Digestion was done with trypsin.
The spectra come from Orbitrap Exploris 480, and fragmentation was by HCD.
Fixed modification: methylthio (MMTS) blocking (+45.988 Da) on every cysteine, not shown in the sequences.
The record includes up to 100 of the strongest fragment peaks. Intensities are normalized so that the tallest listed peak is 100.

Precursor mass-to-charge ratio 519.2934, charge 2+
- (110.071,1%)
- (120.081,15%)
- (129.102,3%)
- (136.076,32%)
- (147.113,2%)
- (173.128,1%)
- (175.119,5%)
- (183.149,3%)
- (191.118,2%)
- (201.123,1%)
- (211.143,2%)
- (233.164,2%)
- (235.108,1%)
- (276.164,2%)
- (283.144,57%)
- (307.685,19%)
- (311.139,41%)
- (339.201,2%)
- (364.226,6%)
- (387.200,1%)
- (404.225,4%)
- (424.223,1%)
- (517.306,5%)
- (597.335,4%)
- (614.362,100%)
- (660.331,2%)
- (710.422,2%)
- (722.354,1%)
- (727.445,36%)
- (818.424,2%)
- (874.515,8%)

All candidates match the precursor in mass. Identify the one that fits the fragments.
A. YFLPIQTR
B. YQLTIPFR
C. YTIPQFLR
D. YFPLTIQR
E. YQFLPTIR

Result: A, YFLPIQTR. b and y ions that find a matching peak: 11 for A, 2 for B, 2 for C, 6 for D and 2 for E.

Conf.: 0.99
Explained peaks:
ion	m/z
y5	614.362
a2	283.144
b2	311.139
y6	727.445
immonium Y	136.076
y5^2	307.685
immonium F	120.081
y7	874.515
y6^2	364.226
y4	517.306
y1	175.119
y3	404.225
y5-NH3	597.335
int(LP-CO)	183.149
int(LP)	211.143
int(PIQ)	339.201
y6-NH3	710.422
y2	276.164
y3-NH3	387.200
b3	424.223